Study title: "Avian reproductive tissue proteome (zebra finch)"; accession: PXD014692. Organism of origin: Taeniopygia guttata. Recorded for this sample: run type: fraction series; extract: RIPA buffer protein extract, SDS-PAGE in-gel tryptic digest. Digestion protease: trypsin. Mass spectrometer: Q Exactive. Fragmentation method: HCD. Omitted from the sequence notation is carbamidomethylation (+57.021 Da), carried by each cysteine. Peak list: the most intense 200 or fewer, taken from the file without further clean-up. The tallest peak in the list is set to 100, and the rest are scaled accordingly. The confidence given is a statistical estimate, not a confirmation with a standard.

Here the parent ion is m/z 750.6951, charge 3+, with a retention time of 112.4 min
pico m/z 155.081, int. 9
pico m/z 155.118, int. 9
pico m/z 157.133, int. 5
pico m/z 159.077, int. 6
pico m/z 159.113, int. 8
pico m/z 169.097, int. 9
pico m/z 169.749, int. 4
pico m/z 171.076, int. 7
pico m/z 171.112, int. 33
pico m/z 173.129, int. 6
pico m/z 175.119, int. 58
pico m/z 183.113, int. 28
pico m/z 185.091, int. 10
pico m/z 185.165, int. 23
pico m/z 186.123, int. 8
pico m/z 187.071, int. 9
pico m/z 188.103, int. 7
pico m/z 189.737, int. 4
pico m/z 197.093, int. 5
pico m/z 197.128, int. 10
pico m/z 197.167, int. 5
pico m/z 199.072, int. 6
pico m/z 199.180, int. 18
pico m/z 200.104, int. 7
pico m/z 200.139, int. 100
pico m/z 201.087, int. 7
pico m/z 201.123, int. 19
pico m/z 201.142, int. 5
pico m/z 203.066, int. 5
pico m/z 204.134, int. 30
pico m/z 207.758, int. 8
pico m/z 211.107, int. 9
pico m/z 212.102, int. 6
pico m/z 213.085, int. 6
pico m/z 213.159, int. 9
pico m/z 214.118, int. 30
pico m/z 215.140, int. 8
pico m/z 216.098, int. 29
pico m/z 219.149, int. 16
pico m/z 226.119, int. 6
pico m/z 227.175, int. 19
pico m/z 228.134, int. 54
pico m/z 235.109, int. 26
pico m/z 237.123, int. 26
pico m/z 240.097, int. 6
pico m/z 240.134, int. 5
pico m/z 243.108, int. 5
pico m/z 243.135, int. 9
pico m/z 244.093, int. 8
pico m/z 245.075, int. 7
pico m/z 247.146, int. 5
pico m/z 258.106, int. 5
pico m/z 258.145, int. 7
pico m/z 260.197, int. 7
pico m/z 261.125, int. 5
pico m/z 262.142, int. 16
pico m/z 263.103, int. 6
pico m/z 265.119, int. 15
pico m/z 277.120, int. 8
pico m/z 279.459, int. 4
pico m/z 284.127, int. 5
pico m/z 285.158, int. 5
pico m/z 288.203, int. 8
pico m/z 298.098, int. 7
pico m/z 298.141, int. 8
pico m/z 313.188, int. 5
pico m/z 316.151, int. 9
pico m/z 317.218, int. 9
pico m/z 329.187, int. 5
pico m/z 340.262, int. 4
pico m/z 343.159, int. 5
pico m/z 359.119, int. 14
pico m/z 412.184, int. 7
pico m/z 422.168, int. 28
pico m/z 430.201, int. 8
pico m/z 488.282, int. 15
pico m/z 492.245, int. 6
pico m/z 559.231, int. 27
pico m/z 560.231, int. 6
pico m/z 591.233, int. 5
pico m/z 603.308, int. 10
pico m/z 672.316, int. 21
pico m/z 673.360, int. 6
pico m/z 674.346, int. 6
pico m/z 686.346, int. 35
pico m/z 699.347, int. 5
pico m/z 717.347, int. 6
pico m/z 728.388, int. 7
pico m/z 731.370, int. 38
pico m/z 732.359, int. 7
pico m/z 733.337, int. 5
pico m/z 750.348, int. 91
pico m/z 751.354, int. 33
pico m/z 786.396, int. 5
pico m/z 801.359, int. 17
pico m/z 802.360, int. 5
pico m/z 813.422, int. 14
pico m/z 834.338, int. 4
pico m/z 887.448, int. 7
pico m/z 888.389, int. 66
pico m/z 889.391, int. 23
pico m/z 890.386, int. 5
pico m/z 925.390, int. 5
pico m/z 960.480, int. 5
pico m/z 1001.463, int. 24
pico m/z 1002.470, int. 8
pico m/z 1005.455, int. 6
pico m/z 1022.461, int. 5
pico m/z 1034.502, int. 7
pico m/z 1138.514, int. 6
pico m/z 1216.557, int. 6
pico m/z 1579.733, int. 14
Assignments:
200.139	a2
201.142	a2 M+1
211.107	b2-NH3
228.134	b2
262.142	y2
298.141	LDS-H2O internal
316.151	LDS internal
343.159	b3
412.184	b4-H2O
422.168	y3
430.201	b4
492.245	KN(deam)TF internal
559.231	y4
560.231	y4 M+1
672.316	y5
786.396	b7
801.359	y6
802.360	y6 M+1
887.448	b8
888.389	y7
889.391	y7 M+1
1001.463	y8
1002.470	y8 M+1
1034.502	b9
1216.557	y10
1579.733	y13
Top candidate: NLDSIKN(deam)TFSQLSELHCDK (95%)
PTMs: deamidation on N7
Elemental formula: C95H152N26O35S
Calculated mass: 2249.0634 Da
Precursor error: +0.0 ppm
Explained intensity: 32%
Cleavages seen: 14 of 18
Neutral mass: 2249.063 Da